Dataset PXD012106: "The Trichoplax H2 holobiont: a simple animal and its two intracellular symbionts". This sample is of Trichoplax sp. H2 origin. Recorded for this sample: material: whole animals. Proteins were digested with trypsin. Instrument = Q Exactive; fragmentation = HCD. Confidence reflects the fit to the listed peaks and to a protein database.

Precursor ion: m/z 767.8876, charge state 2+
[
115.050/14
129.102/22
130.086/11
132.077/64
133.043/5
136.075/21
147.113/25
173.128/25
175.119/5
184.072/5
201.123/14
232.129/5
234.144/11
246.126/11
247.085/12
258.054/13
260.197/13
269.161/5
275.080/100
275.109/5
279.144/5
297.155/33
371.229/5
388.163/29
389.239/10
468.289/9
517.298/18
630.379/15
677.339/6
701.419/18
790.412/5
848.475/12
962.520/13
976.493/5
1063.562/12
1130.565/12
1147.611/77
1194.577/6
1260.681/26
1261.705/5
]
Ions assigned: y1 147.113, y2 260.197, y3 389.239, y4 517.298, y5 630.379, y6 701.419, y7 848.475, y8 962.520, y10 1147.611, y11 1260.681, b2 275.080, b3 388.163, y1-18 129.102, y1-17 130.086, y3-18 371.229, b2-17 258.054, a2 247.085, imm(C(cam)) 133.043
Sequence: NC(+57.02)IGQNFALQELK
Match probability: 99%
Also possible: none
Modifications: carbamidomethylation on C2; Monoisotopic mass: 1533.7610 Da; Measured neutral mass: 1533.761 Da; Order not shown by the fragments: N1-C2, G4-Q5